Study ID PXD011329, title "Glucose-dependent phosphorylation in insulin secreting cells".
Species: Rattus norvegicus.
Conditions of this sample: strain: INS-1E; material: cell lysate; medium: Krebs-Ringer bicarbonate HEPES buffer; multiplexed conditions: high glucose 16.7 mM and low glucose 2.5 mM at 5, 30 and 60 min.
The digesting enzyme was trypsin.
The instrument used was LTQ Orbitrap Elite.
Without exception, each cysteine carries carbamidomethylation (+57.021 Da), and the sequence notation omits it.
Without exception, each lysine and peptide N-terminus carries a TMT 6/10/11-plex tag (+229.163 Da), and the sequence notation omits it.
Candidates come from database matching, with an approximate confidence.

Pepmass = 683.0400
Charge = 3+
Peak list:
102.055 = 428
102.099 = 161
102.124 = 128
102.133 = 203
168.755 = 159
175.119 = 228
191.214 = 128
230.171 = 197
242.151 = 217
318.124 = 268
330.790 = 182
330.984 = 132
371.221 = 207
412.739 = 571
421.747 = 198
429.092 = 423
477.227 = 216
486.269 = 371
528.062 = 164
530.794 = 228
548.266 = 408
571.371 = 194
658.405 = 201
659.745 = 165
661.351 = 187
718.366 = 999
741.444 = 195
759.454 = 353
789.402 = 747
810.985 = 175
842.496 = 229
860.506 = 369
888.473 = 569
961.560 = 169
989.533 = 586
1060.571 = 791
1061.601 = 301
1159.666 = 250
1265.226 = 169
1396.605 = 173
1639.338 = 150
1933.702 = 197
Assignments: 102.055: Imm-E | 175.119: y1 | 230.171: cleaved tag | 242.151: int. AGI | 318.124: y2-NH3 | 477.227: y4 | 548.266: y5 | 571.371: b3 | 658.405: b4 | 661.351: y6 | 718.366: y7 | 741.444: b5-H2O | 759.454: b5 | 789.402: y8 | 842.496: b6-H2O | 860.506: b6 | 888.473: y9 | 989.533: b7 | 1060.571: b8 | 1159.666: b9
Match: LDLSTTEAVVAGIAAACR (0.99)
Modifications: only the fixed ones
Formula: C84[13C]4H152N23[15N]O29S
Monoisotopic mass: 2046.0982 Da
Bonds covered: 13 of 17
Observed mass: 2046.098 Da